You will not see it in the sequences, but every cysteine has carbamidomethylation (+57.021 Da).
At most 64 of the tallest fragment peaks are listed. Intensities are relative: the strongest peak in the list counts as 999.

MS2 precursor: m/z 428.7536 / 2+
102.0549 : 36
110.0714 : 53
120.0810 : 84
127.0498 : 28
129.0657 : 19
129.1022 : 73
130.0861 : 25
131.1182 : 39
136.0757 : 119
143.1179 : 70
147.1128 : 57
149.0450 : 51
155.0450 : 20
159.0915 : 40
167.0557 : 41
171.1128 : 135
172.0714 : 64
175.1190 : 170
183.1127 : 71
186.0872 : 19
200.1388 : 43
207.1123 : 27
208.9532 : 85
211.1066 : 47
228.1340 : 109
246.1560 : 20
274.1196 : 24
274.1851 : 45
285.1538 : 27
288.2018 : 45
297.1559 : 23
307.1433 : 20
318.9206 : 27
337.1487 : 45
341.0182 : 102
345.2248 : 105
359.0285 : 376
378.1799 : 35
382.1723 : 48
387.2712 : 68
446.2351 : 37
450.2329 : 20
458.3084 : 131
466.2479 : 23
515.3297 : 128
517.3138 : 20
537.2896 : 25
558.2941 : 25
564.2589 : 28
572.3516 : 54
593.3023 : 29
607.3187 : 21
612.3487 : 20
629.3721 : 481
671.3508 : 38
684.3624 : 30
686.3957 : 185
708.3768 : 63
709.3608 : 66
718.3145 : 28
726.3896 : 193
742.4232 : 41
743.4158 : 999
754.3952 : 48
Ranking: {"LGGNGAVLR": "tentative, 50%", "INGNLAVR": "tentative, 45%"}
Another sequence also explains some of the peaks.
Identified fragments, assuming the first: 129.0657 [internal-GA] | 143.1179 [a(2)] | 171.1128 [b(2)] | 172.0714 [internal-GN] | 175.1190 [y(1)] | 200.1388 [a(3)] | 228.1340 [b(3)] | 288.2018 [y(2)] | 382.1723 [b(5)-NH3] | 387.2712 [y(3)] | 458.3084 [y(4)] | 515.3297 [y(5)] | 612.3487 [y(6)-NH3] | 629.3721 [y(6)] | 686.3957 [y(7)] | 726.3896 [y(8)-NH3] | 743.4158 [y(8)]

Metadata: Cleaved with trypsin. Mass spectrometer: Orbitrap Exploris 480. Fragmentation method: HCD.